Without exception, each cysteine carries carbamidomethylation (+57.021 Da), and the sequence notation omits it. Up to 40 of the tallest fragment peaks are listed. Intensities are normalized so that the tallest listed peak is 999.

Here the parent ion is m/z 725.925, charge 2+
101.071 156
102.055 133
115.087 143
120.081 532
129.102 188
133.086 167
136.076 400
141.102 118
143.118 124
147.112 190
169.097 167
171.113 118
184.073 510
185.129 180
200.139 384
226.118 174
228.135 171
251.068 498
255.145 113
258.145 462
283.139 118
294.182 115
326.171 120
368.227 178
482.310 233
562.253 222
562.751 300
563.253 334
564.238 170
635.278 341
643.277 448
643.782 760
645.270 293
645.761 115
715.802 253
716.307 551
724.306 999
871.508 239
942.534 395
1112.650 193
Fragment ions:
482.31 → y4
871.51 → y7 +EFL
942.53 → y8 +A
1112.65 → y10 +GI
171.11 → b2 +LG
255.15 → y2-NH3
368.23 → y3-NH3
143.12 → a2
102.06 → Imm-E
120.08 → Imm-F
Best match: LGPAGIAEFLPLPR
Estimated confidence: 90%
Share of listed intensity explained: 20% | Bonds covered: 5 of 13 | Protein match: Malate dehydrogenase (D9Q98_001635, A0A9D4YZW6) | Protein positions: 303-316 | Measured neutral mass: 1449.835 Da | Order taken from the database: L1-G2, P3-A4, G5-I6, E8-L10, P11-R14

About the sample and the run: The sample under study is from Chlorella vulgaris. Recorded for this sample: material: whole cells; treatment: spark discharge; extract: pellet; time: directly processed. Enzymatic digestion was performed using trypsin. Fragmentation: HCD; instrument: Q Exactive.